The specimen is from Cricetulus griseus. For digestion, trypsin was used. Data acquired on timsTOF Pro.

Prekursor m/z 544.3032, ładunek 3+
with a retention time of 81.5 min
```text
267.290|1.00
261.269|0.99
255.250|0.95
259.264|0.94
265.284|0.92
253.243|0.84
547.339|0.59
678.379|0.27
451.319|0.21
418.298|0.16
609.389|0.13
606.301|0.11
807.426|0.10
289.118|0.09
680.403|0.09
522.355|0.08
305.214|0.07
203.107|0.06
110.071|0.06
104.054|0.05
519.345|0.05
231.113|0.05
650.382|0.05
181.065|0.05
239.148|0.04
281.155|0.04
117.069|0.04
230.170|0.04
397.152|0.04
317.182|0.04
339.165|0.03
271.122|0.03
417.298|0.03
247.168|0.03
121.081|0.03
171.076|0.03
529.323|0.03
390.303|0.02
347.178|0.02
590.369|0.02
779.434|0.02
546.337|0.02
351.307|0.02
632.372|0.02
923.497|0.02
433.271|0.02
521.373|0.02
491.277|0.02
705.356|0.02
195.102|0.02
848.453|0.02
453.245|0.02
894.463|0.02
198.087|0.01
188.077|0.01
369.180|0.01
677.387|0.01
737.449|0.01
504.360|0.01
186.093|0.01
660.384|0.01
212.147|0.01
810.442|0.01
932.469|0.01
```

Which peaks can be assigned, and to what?
y1 +K(tmtpro) at 451.319, y2 +A at 522.355, y3 +S at 609.389, y5 +GA at 737.449, b1 +(tmtpro)-L at 418.298, b2 +E at 547.339, b3 +M at 678.379, b4 +E at 807.426, b5 +S at 894.463, b2-H2O at 529.323, a1 at 390.303, a2 at 519.345, a3 at 650.382, imm M at 104.054, whole tag at 305.214

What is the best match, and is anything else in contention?
(tmtpro)-LEMESGASAK(tmtpro) (99%)

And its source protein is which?
Alanine--tRNA ligase (Aars1, G3IG23), residues 860 to 869.

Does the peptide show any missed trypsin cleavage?
Count: 0.

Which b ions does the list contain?
b1, b2, b3, b4 and b5.

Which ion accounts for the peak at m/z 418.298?
The annotation at m/z 418.298 is b1, which stands for the first residue (L), charge 1+.